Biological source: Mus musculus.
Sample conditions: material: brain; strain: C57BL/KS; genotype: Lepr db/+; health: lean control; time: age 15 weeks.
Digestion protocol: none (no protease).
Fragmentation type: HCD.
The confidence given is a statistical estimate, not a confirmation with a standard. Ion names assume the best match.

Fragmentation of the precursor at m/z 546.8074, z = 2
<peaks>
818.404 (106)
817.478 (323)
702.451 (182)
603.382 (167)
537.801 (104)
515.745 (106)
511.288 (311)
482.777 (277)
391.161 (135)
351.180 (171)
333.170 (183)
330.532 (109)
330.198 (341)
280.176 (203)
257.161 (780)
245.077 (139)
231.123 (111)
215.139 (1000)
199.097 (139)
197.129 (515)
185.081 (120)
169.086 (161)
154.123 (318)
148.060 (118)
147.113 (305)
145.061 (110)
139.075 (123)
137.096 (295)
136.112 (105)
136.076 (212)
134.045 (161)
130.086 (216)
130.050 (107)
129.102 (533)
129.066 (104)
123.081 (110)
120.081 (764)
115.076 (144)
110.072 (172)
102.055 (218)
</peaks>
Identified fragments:
- 147.113: y1 +K
- 603.382: y5
- 702.451: y6 +V
- 817.478: y7 +D
- 482.777: y8²⁺ +F
- 511.288: y9²⁺ +G
- 129.066: b2 +AG
- 391.161: b4 +FD
- 818.404: b8
- 129.102: y1-H2O
- 130.086: y1-NH3
- 537.801: precursor-H2O²⁺
- 102.055: imm(E)
- 120.081: imm(F)
Sequence: AGFDVEKAKK (near certain)
Monoisotopic mass: 1091.5975 Da | Bonds covered: 7 of 9 | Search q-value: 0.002 | From protein: Protein LZIC (Lzic, Q8K3C3) | Protein positions: 181-190